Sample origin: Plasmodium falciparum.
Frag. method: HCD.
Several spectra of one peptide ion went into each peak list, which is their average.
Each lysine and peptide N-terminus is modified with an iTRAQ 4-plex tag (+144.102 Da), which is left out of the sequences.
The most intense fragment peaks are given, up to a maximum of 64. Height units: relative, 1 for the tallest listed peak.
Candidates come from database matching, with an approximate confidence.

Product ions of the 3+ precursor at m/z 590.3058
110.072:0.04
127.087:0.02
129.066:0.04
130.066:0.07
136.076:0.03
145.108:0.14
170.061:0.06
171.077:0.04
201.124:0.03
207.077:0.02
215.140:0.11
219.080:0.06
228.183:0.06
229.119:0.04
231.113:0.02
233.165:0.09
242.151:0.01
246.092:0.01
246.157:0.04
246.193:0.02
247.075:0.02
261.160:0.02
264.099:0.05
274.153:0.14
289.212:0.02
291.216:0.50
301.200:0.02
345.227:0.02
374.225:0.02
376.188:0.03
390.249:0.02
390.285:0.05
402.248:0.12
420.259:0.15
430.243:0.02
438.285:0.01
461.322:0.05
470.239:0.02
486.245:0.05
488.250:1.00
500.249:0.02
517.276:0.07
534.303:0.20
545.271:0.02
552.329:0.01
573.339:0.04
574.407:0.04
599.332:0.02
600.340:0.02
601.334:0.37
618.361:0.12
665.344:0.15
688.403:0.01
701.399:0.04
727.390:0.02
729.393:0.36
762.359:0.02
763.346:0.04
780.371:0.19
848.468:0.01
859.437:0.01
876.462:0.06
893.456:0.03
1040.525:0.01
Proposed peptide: EVDIQFIDMNEK - 99%
PTMs: only the fixed ones | Theoretical neutral mass: 1767.8957 Da | Backbone bonds with an ion: 10 of 11
Peak annotations:
| m/z | ion |
|---|---|
| 488.250 | b3 |
| 291.216 | y1 |
| 601.334 | b4 |
| 729.393 | b5 |
| 534.303 | y3 |
| 780.371 | y5 |
| 665.344 | y4 |
| 420.259 | y2 |
| 274.153 | b1 |
| 145.108 | whole tag |
| 402.248 | y2-18 |
| 233.165 | internal-FI-28 |
| 517.276 | y3-17 |
| 219.080 | internal-DM-28 |
| 876.462 | b6 |
| 701.399 | a5 |
| 246.157 | a1 |
| 763.346 | y5-17 |
| 229.119 | internal-DI |
| 573.339 | a4 |
| 376.188 | internal-FID |
| 893.456 | y6 |
| 201.124 | internal-DI-28 |
| 261.160 | internal-FI |
| 247.075 | internal-DM |
| 762.359 | y5-18 |
| 345.227 | a2 |
| 470.239 | b3-18 |
| 242.151 | internal-IQ |
| 848.468 | a6 |
| 859.437 | b6-17 |
| 1040.525 | y7 |
| 246.092 | internal-MN |